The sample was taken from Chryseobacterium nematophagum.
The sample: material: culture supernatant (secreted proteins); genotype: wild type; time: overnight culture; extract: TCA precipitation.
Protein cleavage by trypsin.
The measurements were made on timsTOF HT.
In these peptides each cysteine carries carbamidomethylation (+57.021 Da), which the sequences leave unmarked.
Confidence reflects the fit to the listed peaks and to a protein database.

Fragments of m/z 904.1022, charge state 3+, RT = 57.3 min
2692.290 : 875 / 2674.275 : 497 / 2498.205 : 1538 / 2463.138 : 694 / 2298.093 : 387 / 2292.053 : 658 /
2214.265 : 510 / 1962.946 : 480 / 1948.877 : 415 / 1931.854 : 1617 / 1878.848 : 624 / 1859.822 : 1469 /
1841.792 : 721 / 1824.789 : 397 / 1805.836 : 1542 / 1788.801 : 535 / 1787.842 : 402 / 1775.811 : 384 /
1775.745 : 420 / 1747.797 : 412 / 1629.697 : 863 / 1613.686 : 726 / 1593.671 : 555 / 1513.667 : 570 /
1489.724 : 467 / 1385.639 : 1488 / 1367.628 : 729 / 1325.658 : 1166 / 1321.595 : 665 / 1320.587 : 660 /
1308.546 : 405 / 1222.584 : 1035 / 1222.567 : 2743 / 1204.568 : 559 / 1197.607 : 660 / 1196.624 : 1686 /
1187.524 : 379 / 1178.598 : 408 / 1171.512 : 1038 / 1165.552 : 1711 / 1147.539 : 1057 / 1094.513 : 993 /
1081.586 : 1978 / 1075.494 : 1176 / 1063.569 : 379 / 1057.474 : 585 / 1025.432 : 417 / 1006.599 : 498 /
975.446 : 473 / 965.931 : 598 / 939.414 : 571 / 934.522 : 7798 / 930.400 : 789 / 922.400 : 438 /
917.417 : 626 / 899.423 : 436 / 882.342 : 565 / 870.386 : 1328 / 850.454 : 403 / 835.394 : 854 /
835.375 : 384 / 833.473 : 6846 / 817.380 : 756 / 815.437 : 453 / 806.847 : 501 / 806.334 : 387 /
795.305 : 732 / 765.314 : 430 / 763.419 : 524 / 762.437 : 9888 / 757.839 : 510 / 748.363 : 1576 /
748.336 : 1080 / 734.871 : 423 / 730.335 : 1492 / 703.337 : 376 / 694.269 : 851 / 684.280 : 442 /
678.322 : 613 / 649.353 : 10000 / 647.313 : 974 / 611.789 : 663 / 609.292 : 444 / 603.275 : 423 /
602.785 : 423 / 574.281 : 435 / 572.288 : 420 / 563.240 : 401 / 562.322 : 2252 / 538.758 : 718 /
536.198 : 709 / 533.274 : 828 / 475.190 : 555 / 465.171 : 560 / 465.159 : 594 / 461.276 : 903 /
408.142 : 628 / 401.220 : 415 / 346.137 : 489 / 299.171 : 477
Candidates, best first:
- FGTINNTSTGTAGYEDFTAISTNVTK (0.99)
Modified residues: none
Error: +2.9 ppm
Matched intensity: 61%
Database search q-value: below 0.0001
Protein's organism: Chryseobacterium nematophagum
Stretches of unproven order: F1-I4, T9-T11, N23-V24, T25-K26
Interpreted peaks: 401.220 is b4-H2O | 408.142 is YED internal | 461.276 is y4 | 533.274 is b5 | 562.322 is y5 | 647.313 is b6 | 649.353 is y6 | 748.363 is b7 | 762.437 is y7 | 817.380 is b8-H2O | 833.473 is y8 | 835.394 is b8 | 934.522 is y9 | 975.446 is b10-H2O | 1063.569 is y10-H2O | 1081.586 is y10 | 1094.513 is b11 | 1147.539 is b12-H2O | 1165.552 is b12 | 1178.598 is y11-H2O | 1196.624 is y11 | 1204.568 is b13-H2O | 1222.567 is b13 | 1325.658 is y12 | 1367.628 is b14-H2O | 1385.639 is b14 | 1629.697 is b16 | 1859.822 is b18-H2O | 1931.854 is b19-NH3 | 1948.877 is b19 | 1962.946 is y19 | 2292.053 is y22 | 2463.138 is b24